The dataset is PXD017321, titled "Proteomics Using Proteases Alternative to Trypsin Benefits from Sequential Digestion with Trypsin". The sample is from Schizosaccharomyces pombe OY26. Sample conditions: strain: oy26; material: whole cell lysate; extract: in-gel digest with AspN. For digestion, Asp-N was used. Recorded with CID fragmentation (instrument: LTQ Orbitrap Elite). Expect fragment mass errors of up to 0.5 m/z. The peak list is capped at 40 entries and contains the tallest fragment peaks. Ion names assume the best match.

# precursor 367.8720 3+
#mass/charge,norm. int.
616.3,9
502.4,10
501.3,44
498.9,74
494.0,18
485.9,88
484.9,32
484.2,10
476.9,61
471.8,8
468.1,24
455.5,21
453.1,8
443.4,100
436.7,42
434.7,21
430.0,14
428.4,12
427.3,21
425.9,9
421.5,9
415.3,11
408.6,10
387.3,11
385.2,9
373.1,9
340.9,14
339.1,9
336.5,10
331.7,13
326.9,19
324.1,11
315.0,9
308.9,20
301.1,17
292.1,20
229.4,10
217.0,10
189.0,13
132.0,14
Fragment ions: y1 at 132.0 | a2 at 189.0 | b2 at 217.0 | b5++ at 301.1 | y5++ at 308.9 | b3 at 373.1 | y3 at 387.3 | y7++ at 443.4 | b8-H2O++ at 476.9 | b8++ at 485.9 | y8++ at 494.0 | y4 at 501.3 | y4 isotope at 502.4 | y5 at 616.3
Top candidate: DTRLDNRVL
Conf.: probable
Modifications: none
Elemental formula: C45H80N16O16
Matched intensity: 48%
Backbone bonds with an ion: 7 of 8
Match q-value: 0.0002
Protein match: Aspartate--tRNA ligase, cytoplasmic (dps1, O74407)
Location: 235-243
Residues the ladder does not order: R7-V8